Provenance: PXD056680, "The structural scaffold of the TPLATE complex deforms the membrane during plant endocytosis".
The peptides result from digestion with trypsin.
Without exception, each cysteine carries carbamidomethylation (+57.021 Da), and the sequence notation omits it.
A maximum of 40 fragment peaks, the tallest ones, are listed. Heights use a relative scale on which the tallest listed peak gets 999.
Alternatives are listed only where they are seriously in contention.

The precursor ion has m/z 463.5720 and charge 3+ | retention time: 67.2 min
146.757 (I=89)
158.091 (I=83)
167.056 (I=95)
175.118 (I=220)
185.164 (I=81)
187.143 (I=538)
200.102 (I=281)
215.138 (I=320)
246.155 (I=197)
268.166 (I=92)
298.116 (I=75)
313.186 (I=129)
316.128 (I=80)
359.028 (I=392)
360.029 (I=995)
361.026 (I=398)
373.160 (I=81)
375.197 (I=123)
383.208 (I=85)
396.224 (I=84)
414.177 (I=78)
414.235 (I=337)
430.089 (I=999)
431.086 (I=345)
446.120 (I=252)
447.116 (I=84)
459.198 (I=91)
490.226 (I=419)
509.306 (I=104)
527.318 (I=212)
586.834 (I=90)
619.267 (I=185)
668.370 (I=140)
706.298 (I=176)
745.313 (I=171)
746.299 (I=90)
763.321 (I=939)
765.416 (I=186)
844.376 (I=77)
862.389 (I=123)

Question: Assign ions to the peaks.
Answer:
- y1, 175.118
- y2, 246.155
- y3, 375.197
- y4, 490.226
- y5, 619.267
- y6, 706.298
- y7, 763.321
- y8, 862.389
- b2, 215.138
- b4, 414.235
- b5, 527.318
- y1-17, 158.091
- y7-18, 745.313
- y7-17, 746.299
- y7-18(2+), 373.160
- y8-18, 844.376
- b3-18, 268.166
- b4-18, 396.224
- b5-18, 509.306
- a2, 187.143
- int. AQ, 200.102
- int. LAQ, 313.186

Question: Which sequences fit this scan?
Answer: TLAQIVGSEDEAR 99%